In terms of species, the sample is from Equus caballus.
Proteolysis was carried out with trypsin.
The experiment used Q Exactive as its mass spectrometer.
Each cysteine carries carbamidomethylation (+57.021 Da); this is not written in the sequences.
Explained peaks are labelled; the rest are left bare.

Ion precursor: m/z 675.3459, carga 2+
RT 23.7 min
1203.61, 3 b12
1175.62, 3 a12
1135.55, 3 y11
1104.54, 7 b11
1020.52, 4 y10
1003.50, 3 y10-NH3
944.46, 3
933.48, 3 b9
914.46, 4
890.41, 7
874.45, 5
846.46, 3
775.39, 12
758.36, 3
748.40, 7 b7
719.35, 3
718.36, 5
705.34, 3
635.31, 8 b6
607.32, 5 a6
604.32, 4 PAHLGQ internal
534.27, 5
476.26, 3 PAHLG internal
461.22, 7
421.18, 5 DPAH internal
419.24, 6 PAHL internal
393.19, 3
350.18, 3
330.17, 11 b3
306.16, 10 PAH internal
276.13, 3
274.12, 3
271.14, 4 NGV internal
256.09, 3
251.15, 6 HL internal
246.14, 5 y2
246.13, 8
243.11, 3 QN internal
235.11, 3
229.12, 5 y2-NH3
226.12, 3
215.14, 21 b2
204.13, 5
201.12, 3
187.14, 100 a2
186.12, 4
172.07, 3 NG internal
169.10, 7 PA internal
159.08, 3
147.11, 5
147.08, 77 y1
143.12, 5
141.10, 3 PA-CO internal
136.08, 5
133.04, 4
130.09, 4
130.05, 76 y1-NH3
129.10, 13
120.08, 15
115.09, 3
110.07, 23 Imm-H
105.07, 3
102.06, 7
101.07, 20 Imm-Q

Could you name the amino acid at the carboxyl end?
Glutamine, written Q.

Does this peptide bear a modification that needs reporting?
The answer is no.

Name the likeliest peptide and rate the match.
TLDPAHLGQNGVQ (confidence 99%)